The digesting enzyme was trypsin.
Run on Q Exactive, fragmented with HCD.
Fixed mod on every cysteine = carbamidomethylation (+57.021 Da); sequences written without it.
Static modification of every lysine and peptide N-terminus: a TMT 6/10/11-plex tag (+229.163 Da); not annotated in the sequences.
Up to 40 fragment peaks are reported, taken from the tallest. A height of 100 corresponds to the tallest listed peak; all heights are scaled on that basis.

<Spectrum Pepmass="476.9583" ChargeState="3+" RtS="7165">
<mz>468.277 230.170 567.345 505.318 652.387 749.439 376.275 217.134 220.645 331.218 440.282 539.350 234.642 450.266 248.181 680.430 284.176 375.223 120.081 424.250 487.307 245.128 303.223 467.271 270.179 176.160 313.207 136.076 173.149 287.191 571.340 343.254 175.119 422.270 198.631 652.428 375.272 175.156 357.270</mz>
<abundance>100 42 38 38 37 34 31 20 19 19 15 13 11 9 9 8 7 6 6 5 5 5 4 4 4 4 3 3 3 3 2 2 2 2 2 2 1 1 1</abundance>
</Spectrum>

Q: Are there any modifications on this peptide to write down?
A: No, nothing to report.

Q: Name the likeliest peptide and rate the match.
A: THVLPFEK - 0.99

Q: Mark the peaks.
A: immonium F = 120.081; internal-PF-CO = 217.134; tag ion = 230.170; b2++ = 234.642; internal-PF = 245.128; b3++ = 284.176; a1+ = 303.223; b1+ = 331.218; y4++ = 375.223; y1+ = 376.275; a2+ = 440.282; b2-H2O+ = 450.266; b2+ = 468.277; y2-H2O+ = 487.307; y2+ = 505.318; a3+ = 539.350; b3+ = 567.345; y3+ = 652.387; b4+ = 680.430; y4+ = 749.439

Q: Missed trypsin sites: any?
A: Zero.

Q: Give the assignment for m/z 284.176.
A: The peak at m/z 284.176 is assigned to b3++, which represents the first 3 residues (THV), charge 2+.

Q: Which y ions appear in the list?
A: y1, y2, y3 and y4.

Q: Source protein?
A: Alcohol dehydrogenase 1A (ADH1A, P07327), residues 348 to 355 (not unique: other genes encoding it, 1).